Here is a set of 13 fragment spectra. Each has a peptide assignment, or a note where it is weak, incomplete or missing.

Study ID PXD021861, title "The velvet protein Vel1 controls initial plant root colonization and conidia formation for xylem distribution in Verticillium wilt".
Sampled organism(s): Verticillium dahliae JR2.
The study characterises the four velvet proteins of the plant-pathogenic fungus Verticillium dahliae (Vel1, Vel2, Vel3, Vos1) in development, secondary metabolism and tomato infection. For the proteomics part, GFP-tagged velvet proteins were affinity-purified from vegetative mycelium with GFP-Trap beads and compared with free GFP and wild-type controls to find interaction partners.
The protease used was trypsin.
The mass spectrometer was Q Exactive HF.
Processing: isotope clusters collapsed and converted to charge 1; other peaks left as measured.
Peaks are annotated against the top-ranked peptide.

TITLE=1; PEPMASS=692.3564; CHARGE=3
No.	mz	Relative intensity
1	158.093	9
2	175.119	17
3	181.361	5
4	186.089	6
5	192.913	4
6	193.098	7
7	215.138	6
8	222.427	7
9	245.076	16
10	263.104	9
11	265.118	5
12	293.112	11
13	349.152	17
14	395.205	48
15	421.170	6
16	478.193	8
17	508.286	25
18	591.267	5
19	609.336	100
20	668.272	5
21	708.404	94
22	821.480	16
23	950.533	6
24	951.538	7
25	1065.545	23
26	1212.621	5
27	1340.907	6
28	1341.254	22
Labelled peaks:
158.093 → a_2
175.119 → y_1
186.089 → b_2
215.138 → internal TL
245.076 → internal DE
263.104 → internal FD
265.118 → internal YE-CO
293.112 → internal YE
349.152 → b_3
395.205 → y_3
421.170 → internal SAFD
478.193 → b_4
508.286 → y_4
591.267 → b_5
609.336 → y_5
708.404 → y_6
821.480 → y_7
950.533 → y_8
951.538 → y_8 M+1
1065.545 → y_9
1212.621 → y_10
Peptide matches:
- NAYELLSAFDELVTLGYR picked at isotope +1, firm, 99%
Bond coverage: 13 of 17
Protein match: Coatomer subunit delta (BJF96_g4551, A0A2J8EXR8)
Neutral mass: 2074.047 Da (M+1 peak)

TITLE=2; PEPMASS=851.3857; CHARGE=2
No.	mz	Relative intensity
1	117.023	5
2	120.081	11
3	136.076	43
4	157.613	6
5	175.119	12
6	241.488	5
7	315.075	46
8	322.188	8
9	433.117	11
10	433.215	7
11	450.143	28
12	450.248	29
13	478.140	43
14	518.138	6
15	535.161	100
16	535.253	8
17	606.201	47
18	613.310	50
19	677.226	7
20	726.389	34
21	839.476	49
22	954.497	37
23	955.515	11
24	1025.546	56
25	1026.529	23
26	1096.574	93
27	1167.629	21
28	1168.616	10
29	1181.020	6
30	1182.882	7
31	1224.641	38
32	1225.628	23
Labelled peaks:
120.081 → immonium F
136.076 → immonium Y
175.119 → y_1
315.075 → b_3
322.188 → y_2
433.215 → y_3-NH3
450.143 → a_4
450.248 → y_3
478.140 → b_4
518.138 → b_5-NH3
535.161 → b_5
606.201 → b_6
613.310 → y_4
677.226 → b_7
726.389 → y_5
839.476 → y_6
954.497 → y_7
1025.546 → y_8
1096.574 → y_9
1167.629 → y_10
1224.641 → y_11
Peptide matches:
- C[+57.0215]GN[-17.0265]YGAAADLLYQFR, fair, 75%
Neutral mass: 1700.757 Da

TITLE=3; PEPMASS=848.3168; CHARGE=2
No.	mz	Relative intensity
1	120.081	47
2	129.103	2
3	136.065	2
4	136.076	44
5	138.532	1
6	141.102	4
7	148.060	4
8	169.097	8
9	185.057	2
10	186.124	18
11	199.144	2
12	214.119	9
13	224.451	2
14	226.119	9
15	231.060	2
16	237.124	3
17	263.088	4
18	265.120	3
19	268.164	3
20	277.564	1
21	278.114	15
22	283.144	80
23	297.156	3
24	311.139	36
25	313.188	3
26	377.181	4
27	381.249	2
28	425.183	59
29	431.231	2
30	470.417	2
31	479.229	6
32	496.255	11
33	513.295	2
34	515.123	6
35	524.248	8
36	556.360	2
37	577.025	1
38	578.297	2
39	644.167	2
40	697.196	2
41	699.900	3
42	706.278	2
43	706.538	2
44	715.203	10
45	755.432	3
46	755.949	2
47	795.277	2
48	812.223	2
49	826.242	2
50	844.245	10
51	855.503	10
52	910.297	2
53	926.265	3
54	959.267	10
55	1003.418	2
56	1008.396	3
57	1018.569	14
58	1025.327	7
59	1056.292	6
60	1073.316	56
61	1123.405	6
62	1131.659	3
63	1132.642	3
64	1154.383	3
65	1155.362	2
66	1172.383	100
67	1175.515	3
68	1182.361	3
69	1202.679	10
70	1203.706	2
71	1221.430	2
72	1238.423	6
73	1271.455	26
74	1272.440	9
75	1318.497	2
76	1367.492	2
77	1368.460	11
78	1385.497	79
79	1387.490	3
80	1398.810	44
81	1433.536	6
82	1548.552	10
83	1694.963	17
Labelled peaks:
120.081 → immonium F
136.076 → immonium Y
148.060 → y_1
186.124 → internal NV-CO
199.144 → internal VV
214.119 → internal NV
231.060 → internal DD
263.088 → y_2
278.114 → internal YN
283.144 → a_2
311.139 → b_2
313.188 → internal NVV
377.181 → internal YNV
425.183 → b_3
496.255 → a_4
515.123 → y_4
524.248 → b_4
644.167 → y_5
697.196 → y_6-H2O
715.203 → y_6
826.242 → y_7-H2O
844.245 → y_7
959.267 → y_8
1056.292 → y_9-NH3
1073.316 → y_9
1154.383 → y_10-H2O
1155.362 → y_10-NH3
1172.383 → y_10
1271.455 → y_11
1367.492 → y_12-H2O
1368.460 → y_12-NH3
1385.497 → y_12
1433.536 → b_12
Peptide matches:
- FYNVVNDEAEDDDE with a sodium ion in place of a proton (+21.982 Da) (unlocalised), good, 90%
Protein match: 60S ribosomal protein L22 (BJF96_g2677, A0A2J8CB22)
Neutral mass: 1694.619 Da

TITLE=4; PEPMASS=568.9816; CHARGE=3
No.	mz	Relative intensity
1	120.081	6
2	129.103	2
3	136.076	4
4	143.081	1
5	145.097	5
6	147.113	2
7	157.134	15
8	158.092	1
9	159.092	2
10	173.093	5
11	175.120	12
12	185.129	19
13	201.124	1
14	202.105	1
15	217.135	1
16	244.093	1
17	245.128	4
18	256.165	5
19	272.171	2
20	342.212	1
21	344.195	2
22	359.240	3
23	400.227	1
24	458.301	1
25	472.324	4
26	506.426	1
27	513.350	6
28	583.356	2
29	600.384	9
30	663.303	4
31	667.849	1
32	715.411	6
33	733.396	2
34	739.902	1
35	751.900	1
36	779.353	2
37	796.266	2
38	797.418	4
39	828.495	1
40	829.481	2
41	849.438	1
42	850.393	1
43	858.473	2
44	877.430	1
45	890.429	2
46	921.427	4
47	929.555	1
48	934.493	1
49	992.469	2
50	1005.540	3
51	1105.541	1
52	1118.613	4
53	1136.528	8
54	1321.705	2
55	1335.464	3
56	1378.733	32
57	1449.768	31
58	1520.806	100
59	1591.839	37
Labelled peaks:
143.081 → internal AA
157.134 → a_2
158.092 → y_1-NH3
175.120 → y_1
185.129 → b_2
244.093 → internal DQ
256.165 → b_3
342.212 → y_3-NH3
359.240 → y_3
472.324 → y_4
583.356 → y_5-NH3
600.384 → y_5
663.303 → b_8
715.411 → y_6
751.900 → y_15-H2O++
828.495 → y_7
849.438 → a_10
877.430 → b_10
1105.541 → b_12
1321.705 → y_12
1378.733 → y_13
1449.768 → y_14
1520.806 → y_15
1591.839 → y_16
Peptide matches:
- LAAAGGEAITLDQLALR, carrying a sodium ion in place of a proton (+21.982 Da) at an undetermined site, good, 90%
Protein match: Large ribosomal subunit protein uL15/eL18 domain-containing protein (BJF96_g996, A0A2J8CGE8)
Neutral mass: 1703.923 Da

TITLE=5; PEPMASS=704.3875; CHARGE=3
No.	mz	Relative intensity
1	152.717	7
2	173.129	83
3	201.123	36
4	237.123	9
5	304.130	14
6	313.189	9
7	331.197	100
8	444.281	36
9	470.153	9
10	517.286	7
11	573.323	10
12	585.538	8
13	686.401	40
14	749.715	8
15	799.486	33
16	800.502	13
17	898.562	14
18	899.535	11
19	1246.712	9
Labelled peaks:
173.129 → a_2
201.123 → b_2
313.189 → y_3-H2O
331.197 → y_3
444.281 → y_4
573.323 → y_5
686.401 → y_6
799.486 → y_7
898.562 → y_8
1246.712 → y_11
Peptide matches:
- TVFSSIQTYGQVLLELPSK picked at isotope +1, good, 90%
Bond coverage: 8 of 18
Neutral mass: 2110.141 Da (M+1 peak)

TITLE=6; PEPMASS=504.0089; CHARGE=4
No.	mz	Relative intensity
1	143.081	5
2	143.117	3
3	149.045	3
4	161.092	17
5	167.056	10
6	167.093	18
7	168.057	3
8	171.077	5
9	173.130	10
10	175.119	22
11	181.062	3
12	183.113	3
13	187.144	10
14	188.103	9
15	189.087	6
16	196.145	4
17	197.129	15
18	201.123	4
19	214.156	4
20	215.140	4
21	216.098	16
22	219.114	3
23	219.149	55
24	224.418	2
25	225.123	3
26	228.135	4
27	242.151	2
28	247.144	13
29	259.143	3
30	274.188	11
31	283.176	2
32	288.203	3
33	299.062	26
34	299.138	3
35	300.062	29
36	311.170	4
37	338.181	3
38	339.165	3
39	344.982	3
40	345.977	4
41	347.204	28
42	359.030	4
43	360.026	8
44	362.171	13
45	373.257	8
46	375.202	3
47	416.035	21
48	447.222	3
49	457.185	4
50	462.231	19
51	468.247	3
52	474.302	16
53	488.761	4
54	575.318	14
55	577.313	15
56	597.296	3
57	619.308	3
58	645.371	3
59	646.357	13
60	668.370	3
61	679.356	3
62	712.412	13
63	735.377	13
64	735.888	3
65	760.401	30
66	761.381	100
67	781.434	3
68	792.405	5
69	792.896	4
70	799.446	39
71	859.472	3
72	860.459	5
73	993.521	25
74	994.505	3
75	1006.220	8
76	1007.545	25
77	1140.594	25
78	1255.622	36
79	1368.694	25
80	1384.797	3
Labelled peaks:
161.092 → a_2
171.077 → b_2-H2O
175.119 → y_1
189.087 → b_2
274.188 → y_2
299.138 → b_3-H2O
338.181 → internal HTV
373.257 → y_3
457.185 → internal DFH[+57.0215]
474.302 → y_4
619.308 → y_10-H2O++
712.412 → y_6
735.377 → y_12++
781.434 → y_7-H2O
792.405 → y_13++
799.446 → y_7
993.521 → y_8
1140.594 → y_9
1255.622 → y_10
1368.694 → y_11
Peptide matches:
- TSQLNTIDFH[+57.0215]STHTVVR, good, 90%
Bond coverage: 13 of 16
Protein match: Pyruvate decarboxylase (BJF96_g10023, A0A2J8D0J1)
Neutral mass: 2012.006 Da

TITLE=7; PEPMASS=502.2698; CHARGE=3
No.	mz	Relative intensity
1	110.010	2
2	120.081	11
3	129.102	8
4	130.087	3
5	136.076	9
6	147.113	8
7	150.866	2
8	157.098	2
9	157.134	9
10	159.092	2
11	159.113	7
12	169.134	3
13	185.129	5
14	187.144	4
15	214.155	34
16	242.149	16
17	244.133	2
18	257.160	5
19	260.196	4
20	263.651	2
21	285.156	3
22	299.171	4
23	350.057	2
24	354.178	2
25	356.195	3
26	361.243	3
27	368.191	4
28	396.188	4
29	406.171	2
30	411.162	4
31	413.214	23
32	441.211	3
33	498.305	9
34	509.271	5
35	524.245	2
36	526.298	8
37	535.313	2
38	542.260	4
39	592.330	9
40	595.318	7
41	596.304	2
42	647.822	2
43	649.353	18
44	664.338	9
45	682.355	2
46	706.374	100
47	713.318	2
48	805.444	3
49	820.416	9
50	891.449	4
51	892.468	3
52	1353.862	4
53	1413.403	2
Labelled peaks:
129.102 → y_1-H2O
130.087 → y_1-NH3
147.113 → y_1
157.098 → internal VG
214.155 → a_2
242.149 → b_2
260.196 → y_2
285.156 → internal IGGG
299.171 → b_3
356.195 → b_4
361.243 → y_3
413.214 → b_5
498.305 → a_6
526.298 → b_6
535.313 → y_5
592.330 → y_6
595.318 → b_7-H2O
649.353 → y_7
682.355 → b_8-H2O
706.374 → y_8
805.444 → y_9
892.468 → y_10
Peptide matches:
- [+57.0215]-AIGGGLSSVGGGSSTIK, tentative, 55%
Neutral mass: 1503.788 Da

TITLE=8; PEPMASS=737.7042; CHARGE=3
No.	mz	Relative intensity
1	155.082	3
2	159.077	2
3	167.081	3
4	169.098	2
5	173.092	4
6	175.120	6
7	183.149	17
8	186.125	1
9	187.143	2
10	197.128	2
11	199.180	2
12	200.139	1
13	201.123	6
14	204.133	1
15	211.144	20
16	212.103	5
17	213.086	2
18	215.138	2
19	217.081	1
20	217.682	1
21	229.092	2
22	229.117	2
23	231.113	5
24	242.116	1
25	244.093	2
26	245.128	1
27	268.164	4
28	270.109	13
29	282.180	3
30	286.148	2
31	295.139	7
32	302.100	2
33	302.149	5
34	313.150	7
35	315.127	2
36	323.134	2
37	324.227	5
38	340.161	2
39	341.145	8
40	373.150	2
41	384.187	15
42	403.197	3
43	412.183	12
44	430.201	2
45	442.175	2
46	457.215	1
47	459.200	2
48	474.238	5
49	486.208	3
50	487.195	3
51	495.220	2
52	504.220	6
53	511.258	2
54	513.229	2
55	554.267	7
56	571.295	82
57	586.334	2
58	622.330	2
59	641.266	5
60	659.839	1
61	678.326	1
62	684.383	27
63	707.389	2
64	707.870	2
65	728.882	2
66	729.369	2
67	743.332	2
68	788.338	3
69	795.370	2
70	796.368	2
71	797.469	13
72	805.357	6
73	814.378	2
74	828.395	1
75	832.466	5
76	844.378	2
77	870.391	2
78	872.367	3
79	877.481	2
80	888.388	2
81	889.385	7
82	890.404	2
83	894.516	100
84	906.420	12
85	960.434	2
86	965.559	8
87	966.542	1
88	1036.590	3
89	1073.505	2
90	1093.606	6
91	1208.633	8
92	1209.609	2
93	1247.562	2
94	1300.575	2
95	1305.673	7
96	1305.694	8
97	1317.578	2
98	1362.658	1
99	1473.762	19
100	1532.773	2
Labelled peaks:
155.082 → internal PG
169.098 → internal AP
175.120 → y_1
183.149 → internal PL-CO
211.144 → internal PL
212.103 → internal NP
213.086 → internal PN[+0.9840]
229.092 → internal NN
244.093 → internal N[+0.9840]GA
270.109 → internal PN[+0.9840]G
282.180 → internal APL
286.148 → y_5++
302.149 → internal PGF
315.127 → internal N[+0.9840]GAA
324.227 → internal PLL
340.161 → internal PNQ
341.145 → internal PN[+0.9840]GA
373.150 → b_3-NH3
403.197 → internal PGFT
412.183 → internal PN[+0.9840]GAA
457.215 → y_4-NH3
474.238 → y_4
486.208 → b_4-H2O
487.195 → b_4-NH3
504.220 → b_4
554.267 → y_5-NH3
571.295 → y_5
641.266 → b_6-NH3
684.383 → y_6
788.338 → b_7-NH3
797.469 → y_7
805.357 → b_7
877.481 → y_8-NH3
888.388 → b_8-H2O
889.385 → b_8-NH3
894.516 → y_8
906.420 → b_8
965.559 → y_9
1036.590 → y_10
1093.606 → y_11
1208.633 → y_12
1300.575 → b_13-NH3
1305.694 → y_13
1317.578 → b_13
Peptide matches:
- QFNNPGFTPN[+0.9840]GAAPLLPNQGR, firm, 99%
Bond coverage: 13 of 20
Protein match: DUF2433 domain-containing protein (BJF96_g2724, A0AA44WQA3)
Neutral mass: 2210.091 Da

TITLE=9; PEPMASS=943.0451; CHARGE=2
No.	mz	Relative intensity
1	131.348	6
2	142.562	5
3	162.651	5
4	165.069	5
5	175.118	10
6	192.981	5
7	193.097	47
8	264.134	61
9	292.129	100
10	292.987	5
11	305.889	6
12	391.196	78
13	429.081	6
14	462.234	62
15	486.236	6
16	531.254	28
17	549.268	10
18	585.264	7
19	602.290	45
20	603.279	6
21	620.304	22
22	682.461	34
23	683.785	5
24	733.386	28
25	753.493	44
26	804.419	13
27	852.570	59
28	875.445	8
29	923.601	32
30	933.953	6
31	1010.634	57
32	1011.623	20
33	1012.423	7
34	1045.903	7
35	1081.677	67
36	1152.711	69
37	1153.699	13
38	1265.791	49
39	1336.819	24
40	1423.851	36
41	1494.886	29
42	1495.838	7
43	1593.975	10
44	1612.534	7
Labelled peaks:
175.118 → y_1
193.097 → a_1
264.134 → a_2
292.129 → b_2
391.196 → b_3
462.234 → b_4
531.254 → b_5-H2O
549.268 → b_5
602.290 → b_6-H2O
620.304 → b_6
682.461 → y_6
733.386 → b_7
753.493 → y_7
804.419 → b_8
852.570 → y_8
875.445 → b_9
923.601 → y_9
1010.634 → y_10
1081.677 → y_11
1152.711 → y_12
1265.791 → y_13
1336.819 → y_14
1423.851 → y_15
1494.886 → y_16
1593.975 → y_17
Peptide matches:
- [+57.0215]-YAVASALAASAVAPLLLAR, fair, 70%
Neutral mass: 1884.076 Da

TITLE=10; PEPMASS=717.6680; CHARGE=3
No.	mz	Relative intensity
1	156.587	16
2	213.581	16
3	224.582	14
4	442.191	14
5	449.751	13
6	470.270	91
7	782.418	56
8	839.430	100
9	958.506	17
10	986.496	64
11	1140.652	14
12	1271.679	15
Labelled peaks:
470.270 → y_4
782.418 → y_7
839.430 → y_8
986.496 → y_9
Peptide matches:
- SSPADQSFDDIFGPSQPPTR picked at isotope +2, tentative, 60%
Neutral mass: 2149.982 Da (M+2 peak)

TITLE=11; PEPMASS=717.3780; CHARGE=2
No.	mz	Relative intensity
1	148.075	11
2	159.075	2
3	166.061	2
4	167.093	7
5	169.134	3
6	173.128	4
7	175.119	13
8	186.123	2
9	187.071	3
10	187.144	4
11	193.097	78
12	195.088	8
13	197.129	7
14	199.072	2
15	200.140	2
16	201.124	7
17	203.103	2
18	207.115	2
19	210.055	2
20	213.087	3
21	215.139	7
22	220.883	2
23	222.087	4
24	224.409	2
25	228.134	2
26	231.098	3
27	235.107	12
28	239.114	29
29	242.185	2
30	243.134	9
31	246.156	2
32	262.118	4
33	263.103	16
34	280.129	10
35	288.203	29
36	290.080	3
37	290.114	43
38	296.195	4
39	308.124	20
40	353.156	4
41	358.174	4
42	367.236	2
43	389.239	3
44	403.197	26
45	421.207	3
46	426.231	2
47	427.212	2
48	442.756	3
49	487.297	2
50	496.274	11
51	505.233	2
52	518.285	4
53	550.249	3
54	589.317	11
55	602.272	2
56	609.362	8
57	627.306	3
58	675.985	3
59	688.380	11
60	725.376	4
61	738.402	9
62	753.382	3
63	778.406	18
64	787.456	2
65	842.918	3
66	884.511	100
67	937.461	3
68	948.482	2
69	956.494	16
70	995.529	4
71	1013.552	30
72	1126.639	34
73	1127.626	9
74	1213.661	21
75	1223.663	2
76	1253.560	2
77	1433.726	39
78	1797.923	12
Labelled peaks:
169.134 → internal PV-CO
173.128 → internal SL-CO
193.097 → a_1
197.129 → internal PV
201.124 → internal SL
215.139 → internal LE-CO
243.134 → internal LE
280.129 → a_2
290.114 → b_2-H2O
296.195 → internal PVV
308.124 → b_2
367.236 → internal PVVA
389.239 → y_3
403.197 → b_3-H2O
421.207 → b_3
442.756 → y_8++
496.274 → internal PVVAE
518.285 → y_4
550.249 → b_4
589.317 → y_5
609.362 → internal PVVAEL
688.380 → y_6
787.456 → y_7
884.511 → y_8
995.529 → y_9-H2O
1013.552 → y_9
1126.639 → y_10
1213.661 → y_11
Peptide matches:
- [+57.0215]-YSLEPVVAELEK, good, 85%
Bond coverage: 9 of 11
Neutral mass: 1432.741 Da

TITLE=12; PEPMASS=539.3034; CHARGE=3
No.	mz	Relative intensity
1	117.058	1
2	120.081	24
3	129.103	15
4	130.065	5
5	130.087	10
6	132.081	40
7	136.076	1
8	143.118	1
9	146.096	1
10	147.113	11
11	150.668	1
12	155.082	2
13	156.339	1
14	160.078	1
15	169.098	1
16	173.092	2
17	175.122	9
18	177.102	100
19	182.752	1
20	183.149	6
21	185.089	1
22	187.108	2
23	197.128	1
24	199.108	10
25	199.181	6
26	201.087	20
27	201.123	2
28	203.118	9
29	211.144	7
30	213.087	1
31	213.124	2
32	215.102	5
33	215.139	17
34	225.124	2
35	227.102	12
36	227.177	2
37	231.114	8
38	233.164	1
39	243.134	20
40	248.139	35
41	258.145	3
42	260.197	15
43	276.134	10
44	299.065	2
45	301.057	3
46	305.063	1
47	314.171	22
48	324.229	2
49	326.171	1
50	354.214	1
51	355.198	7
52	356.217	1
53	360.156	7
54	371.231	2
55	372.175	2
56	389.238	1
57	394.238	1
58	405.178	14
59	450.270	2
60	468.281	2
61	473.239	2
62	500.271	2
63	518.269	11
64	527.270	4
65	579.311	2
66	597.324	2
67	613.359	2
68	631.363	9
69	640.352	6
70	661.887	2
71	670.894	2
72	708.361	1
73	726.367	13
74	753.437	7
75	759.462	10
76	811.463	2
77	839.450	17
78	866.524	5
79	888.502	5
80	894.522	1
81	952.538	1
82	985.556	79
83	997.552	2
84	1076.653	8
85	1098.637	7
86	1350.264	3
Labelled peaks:
120.081 → immonium F
129.103 → y_1-H2O
130.087 → y_1-NH3
147.113 → y_1
173.092 → internal AE-CO
177.102 → a_1
183.149 → internal LP-CO
199.108 → internal PE-CO
199.181 → internal LL-CO
201.087 → internal AE
211.144 → internal LP
215.139 → internal EL-CO
225.124 → internal EL-H2O
227.102 → internal PE
227.177 → internal LL
243.134 → internal EL
248.139 → a_2
258.145 → internal EK
260.197 → y_2
276.134 → b_2
314.171 → internal AEL
324.229 → internal LLP
355.198 → internal PEK
356.217 → internal ELL
371.231 → y_3-H2O
372.175 → internal IEE
389.238 → y_3
405.178 → b_3
468.281 → internal LPEK
500.271 → y_4-H2O
518.269 → b_4
597.324 → internal PEKIE
613.359 → y_5-H2O
631.363 → y_5
661.887 → y_11-H2O++
670.894 → y_11++
726.367 → internal PEKIEE
759.462 → y_6
888.502 → y_7
985.556 → y_8
Peptide matches:
- [+57.0215]-FAELLPEKIEEIK, fair, 70%
Neutral mass: 1614.888 Da

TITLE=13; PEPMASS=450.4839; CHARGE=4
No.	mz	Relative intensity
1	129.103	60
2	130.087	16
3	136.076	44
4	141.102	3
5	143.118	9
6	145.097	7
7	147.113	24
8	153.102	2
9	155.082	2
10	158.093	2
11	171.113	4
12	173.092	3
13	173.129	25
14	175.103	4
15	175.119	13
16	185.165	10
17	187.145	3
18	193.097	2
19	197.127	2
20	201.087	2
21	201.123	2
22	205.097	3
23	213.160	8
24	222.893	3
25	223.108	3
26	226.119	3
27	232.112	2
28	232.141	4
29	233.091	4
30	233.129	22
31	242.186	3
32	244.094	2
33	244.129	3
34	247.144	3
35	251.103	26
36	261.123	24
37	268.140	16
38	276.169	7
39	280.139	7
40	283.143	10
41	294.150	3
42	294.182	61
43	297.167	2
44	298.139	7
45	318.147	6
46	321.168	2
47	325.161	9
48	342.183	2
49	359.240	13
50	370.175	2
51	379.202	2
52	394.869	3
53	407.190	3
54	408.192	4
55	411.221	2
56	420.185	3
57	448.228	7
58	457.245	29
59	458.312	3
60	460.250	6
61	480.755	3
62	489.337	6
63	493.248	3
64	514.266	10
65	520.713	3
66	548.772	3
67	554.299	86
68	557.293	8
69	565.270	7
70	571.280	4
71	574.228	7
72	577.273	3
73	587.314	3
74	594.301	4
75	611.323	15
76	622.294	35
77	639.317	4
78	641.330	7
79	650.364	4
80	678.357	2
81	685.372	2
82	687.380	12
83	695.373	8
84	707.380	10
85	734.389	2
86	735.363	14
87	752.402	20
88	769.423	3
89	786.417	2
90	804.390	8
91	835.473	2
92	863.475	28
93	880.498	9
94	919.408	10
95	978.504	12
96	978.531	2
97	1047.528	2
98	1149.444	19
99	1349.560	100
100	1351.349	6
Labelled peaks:
129.103 → y_1-H2O
130.087 → y_1-NH3
136.076 → immonium Y
147.113 → y_1
158.093 → a_1
173.092 → internal AE-CO
201.087 → internal AE
223.108 → internal YS-CO
233.091 → internal YS-H2O
233.129 → internal PY-CO
242.186 → internal IK
244.129 → internal KD
251.103 → internal YS
261.123 → internal PY
276.169 → y_2-H2O
294.182 → y_2
298.139 → internal PAE
321.168 → y_5++
325.161 → b_2-NH3
342.183 → b_2
407.190 → internal KDY
408.192 → internal PYF
411.221 → internal PAEI
448.228 → b_11+++
457.245 → y_3
493.248 → b_4-NH3
554.299 → y_4
571.280 → b_9-NH3++
611.323 → a_5
622.294 → b_5-NH3
639.317 → b_5
641.330 → y_5
734.389 → b_6-H2O
752.402 → b_6
804.390 → y_6
863.475 → b_7-NH3
880.498 → b_7
919.408 → y_7
978.504 → b_8-NH3
1047.528 → y_8
Peptide matches:
- [+57.0215]-QRPAEIKDYSPYFK, tentative, 40%
Neutral mass: 1797.906 Da